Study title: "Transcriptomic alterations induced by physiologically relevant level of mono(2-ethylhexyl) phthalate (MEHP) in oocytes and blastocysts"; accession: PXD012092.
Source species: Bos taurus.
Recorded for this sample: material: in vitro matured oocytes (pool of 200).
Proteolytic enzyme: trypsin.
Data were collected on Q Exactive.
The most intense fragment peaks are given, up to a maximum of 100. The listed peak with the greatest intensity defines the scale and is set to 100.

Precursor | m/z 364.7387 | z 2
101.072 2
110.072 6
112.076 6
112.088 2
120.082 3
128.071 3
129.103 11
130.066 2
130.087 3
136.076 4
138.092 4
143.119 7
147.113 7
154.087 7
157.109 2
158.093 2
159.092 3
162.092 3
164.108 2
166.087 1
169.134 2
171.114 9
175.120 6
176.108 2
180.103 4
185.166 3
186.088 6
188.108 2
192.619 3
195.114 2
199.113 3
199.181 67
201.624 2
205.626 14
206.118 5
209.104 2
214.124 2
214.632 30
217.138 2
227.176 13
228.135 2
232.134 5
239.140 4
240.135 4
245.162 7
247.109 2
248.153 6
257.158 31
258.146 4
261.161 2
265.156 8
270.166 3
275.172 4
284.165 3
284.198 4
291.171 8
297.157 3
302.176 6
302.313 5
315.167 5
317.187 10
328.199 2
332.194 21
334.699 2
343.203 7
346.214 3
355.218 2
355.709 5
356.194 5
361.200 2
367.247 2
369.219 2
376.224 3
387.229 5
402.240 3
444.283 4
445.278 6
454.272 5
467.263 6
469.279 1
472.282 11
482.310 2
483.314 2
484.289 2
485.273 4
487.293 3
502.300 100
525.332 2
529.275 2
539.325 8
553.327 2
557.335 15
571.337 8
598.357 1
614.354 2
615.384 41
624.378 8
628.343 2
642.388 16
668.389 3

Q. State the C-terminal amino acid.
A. That is lysine (K).

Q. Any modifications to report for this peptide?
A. The answer is no.

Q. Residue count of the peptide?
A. Residue count: 7.

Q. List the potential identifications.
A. LLGLGQK (prob. 99%)

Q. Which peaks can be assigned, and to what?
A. 147.113 y1, 275.172 y2, 332.194 y3, 445.278 y4, 502.300 y5, 615.384 y6, 227.176 b2, 284.198 b3, 129.103 y1-H2O, 130.087 y1-NH3, 258.146 y2-NH3, 315.167 y3-NH3, 214.632 y4-NH3^2+, 485.273 y5-NH3, 598.357 y6-NH3, 199.181 a2, 143.119 internal-LG-CO, 158.093 internal-GQ-CO, 171.114 internal-LG, 186.088 internal-GQ, 228.135 internal-GLG, 356.194 internal-GLGQ, 101.072 immonium Q

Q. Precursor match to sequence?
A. m/z (calc) = 364.7369; error = +5.0 ppm.

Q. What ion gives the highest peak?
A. It is y5 at m/z 502.300: the last 5 residues (GLGQK), charge 1+.

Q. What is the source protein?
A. Nuclear autoantigenic sperm protein (NASP, Q2T9P4), residues 47 to 53.